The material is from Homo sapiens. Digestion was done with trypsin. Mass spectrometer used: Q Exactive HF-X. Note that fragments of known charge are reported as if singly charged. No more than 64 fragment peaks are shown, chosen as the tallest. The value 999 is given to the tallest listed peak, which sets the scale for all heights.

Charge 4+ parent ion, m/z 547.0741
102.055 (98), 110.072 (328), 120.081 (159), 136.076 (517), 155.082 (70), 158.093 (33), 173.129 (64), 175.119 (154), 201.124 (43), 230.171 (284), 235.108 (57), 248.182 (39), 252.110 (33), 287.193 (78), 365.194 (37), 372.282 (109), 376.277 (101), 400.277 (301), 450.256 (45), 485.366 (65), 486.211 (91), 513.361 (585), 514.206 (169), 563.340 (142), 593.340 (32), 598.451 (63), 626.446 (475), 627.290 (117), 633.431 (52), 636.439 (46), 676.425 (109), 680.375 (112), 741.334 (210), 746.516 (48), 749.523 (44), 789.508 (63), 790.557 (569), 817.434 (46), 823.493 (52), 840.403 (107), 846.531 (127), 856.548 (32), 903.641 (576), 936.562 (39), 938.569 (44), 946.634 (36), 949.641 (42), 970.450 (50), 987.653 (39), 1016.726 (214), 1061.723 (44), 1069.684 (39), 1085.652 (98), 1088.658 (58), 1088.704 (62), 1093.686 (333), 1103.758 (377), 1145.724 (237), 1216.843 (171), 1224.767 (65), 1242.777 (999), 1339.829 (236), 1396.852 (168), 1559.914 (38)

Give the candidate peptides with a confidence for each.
{"DFNHINVELSLLGK[TMT6plex]K[TMT6plex]": "confident, 99%"}

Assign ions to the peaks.
y4 at 903.64; y3 at 790.56; y6 at 1103.76; immonium H at 110.07; tag ion at 230.17; y5 at 1016.73; b6 at 741.33; y7 at 1216.84; b4 at 514.21; immonium F at 120.08; b5 at 627.29; b7 at 840.40; y1 at 376.28; immonium E at 102.06; a4 at 486.21; a2 at 235.11; int. NHI at 365.19

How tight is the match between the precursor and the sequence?
The error is 0.0 ppm relative to the theoretical m/z of 547.0741.

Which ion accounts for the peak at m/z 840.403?
The peak at m/z 840.403 belongs to b7, i.e. the first 7 residues (DFNHINV), charge 1+.